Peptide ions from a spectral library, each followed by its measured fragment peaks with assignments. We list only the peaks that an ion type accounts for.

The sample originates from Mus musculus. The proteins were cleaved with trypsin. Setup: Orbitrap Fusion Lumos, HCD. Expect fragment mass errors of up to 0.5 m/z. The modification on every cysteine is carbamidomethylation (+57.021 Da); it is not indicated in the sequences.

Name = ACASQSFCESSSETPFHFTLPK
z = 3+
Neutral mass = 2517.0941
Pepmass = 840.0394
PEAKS
147.1 (182) = y(1)
204.1 (386) = a(2)
232.1 (999) = b(2)
244.2 (841) = y(2)
303.1 (596) = b(3)
372.1 (170) = b(4)-H2O
390.1 (192) = b(4)
458.3 (152) = y(4)
544.2 (159) = y(9)++
605.3 (327) = b(6) or y(5)
739.8 (166) = y(13)++
834.3 (167) = precursor-H2O+++
883.8 (339) = y(15)++
957.3 (445) = b(17)++ or y(16)++
986.5 (750) = y(8)
987.4 (376) = y(8) iso1
1000.9 (738) = y(17)++
1065.4 (296) = y(18)++
1087.6 (318) = y(9)
1088.5 (205) = y(9) iso1
1109.0 (760) = y(19)++
1144.5 (813) = y(20)++
1216.6 (174) = y(10)
1303.6 (196) = y(11)
1304.7 (171) = y(11) iso1
1477.6 (361) = y(13)
1606.7 (155) = y(14)
Estimated confidence: 0.99